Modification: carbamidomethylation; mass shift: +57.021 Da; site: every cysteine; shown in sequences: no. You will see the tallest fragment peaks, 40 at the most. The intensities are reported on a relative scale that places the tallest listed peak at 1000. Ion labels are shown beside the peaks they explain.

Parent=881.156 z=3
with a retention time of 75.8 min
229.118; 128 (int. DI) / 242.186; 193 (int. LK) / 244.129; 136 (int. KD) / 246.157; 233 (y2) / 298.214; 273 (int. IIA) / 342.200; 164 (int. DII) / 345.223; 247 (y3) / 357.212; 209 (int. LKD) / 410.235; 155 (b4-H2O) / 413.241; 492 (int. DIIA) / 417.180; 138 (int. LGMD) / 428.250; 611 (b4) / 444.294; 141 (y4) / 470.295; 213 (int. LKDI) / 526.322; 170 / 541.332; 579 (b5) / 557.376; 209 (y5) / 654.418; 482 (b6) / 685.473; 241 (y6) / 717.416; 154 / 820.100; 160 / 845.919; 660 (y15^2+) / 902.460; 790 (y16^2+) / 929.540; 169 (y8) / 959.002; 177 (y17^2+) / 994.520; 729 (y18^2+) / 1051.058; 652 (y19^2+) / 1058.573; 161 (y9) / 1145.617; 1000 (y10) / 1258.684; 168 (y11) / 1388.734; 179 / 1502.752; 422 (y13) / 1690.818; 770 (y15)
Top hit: ALKDIIAILGMDELSEEDKLVVAR (prob. 99%)
Modifications: none
Elemental formula: C116H201N29O38S
Calculated monoisotopic mass: 2640.4408 Da
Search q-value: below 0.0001
Protein: ATP synthase subunit beta (atpD, Q9A2V9)
Location: 445-468
Order not shown by the fragments: A1-D4, G10-M11, D12-E13, E17-D18, A23-R24

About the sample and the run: Sample species: Caulobacter vibrioides. The sample: strain: NA1000 derivative; material: cells; extract: anti-FLAG co-immunoprecipitation after formaldehyde crosslinking. Digestion of the proteins employed trypsin. Instrument and fragmentation method: Q Exactive Plus, HCD.